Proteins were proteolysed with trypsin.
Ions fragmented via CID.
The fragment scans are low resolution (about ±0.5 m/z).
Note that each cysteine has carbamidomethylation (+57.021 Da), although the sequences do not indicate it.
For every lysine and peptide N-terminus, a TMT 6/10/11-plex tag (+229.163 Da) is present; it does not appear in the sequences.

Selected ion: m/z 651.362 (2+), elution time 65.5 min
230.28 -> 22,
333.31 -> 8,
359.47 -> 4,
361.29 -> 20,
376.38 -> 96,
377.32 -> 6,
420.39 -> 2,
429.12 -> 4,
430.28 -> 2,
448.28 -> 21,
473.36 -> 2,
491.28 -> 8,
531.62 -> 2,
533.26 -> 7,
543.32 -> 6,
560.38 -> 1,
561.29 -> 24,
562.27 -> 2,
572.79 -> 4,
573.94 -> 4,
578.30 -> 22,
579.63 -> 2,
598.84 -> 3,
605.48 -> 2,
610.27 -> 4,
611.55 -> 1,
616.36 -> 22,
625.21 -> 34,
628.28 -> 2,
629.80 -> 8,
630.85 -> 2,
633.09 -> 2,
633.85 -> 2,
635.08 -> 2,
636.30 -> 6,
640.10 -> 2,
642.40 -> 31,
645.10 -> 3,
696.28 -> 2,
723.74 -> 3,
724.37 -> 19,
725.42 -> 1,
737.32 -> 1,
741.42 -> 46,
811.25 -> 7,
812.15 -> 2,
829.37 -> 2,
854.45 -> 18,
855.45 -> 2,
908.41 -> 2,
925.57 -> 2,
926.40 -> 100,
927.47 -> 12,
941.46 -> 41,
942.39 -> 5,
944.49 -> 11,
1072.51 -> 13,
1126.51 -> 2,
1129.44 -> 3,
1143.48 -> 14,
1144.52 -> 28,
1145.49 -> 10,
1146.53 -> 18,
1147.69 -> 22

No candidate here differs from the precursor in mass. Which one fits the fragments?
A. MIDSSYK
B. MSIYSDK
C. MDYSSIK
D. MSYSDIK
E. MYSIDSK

Choice B, MSIYSDK.

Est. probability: 99%
Fragment ions:
  926.40 b6
  376.38 y1
  741.42 y4
  941.46 y6
  642.40 p-H2O++
  561.29 b3
  578.30 y3
  448.28 b2
  361.29 b1
  724.37 b4
  854.45 y5
  927.47 b6 isotope
  491.28 y2
  333.31 a1
  533.26 a3
  543.32 b3-H2O
  377.32 y1 isotope
  942.39 y6 isotope
  908.41 b6-H2O
  562.27 b3 isotope
  855.45 y5 isotope
  725.42 b4 isotope